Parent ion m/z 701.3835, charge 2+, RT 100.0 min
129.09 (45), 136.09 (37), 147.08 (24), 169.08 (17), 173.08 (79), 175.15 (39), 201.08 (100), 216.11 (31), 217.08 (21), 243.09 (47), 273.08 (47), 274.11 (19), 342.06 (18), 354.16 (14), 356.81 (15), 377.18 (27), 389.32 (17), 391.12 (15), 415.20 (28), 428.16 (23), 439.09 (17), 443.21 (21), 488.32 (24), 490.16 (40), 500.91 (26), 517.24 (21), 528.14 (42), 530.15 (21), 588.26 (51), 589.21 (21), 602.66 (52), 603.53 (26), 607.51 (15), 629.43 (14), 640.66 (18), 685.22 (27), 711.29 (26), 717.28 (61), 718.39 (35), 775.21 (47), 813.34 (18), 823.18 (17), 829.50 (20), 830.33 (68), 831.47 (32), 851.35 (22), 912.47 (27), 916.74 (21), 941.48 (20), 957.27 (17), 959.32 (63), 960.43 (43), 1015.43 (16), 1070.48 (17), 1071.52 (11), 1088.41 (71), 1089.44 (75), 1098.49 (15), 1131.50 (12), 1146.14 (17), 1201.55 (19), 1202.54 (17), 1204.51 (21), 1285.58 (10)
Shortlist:
- SLIEELESLNVR [99%]
Calculated monoisotopic mass: 1400.7511 Da
Precursor error: +1.0 ppm
Share of listed intensity explained: 43%
Bond coverage: 8 of 11
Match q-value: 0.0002
Identified fragments:
129.09 45 ?
136.09 37 ?
147.08 24 ?
169.08 17 ?
173.08 79 a2
175.15 39 y1
201.08 100 b2
216.11 31 ?
217.08 21 ?
243.09 47 ?
273.08 47 ?
274.11 19 y2
342.06 18 ?
354.16 14 ?
356.81 15 ?
377.18 27 ?
389.32 17 ?
391.12 15 ?
415.20 28 a4
428.16 23 ?
439.09 17 ?
443.21 21 b4
488.32 24 ?
490.16 40 ?
500.91 26 ?
517.24 21 ?
528.14 42 ?
530.15 21 ?
588.26 51 y5
589.21 21 y5 13C
602.66 52 ?
603.53 26 ?
607.51 15 ?
629.43 14 ?
640.66 18 ?
685.22 27 b6
711.29 26 ?
717.28 61 y6
718.39 35 y6 13C
775.21 47 ?
813.34 18 y7-NH3
823.18 17 ?
829.50 20 ?
830.33 68 y7
831.47 32 y7 13C
851.35 22 ?
912.47 27 ?
916.74 21 ?
941.48 20 ?
957.27 17 ?
959.32 63 y8
960.43 43 y8 13C
1015.43 16 ?
1070.48 17 y9-H2O
1071.52 11 y9-H2O 13C
1088.41 71 y9
1089.44 75 ?
1098.49 15 ?
1131.50 12 ?
1146.14 17 ?
1201.55 19 y10
1202.54 17 y10 13C
1204.51 21 ?
1285.58 10 ?

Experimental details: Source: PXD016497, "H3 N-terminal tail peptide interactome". The sample was taken from Xenopus laevis. Sample details: material: egg extract; extract: biotinylated H3.3 N-terminal tail peptide pull-down, streptavidin beads. Enzyme: trypsin. The instrument was Orbitrap Fusion, and the fragmentation method was HCD. Expect fragment mass errors of up to 0.5 m/z.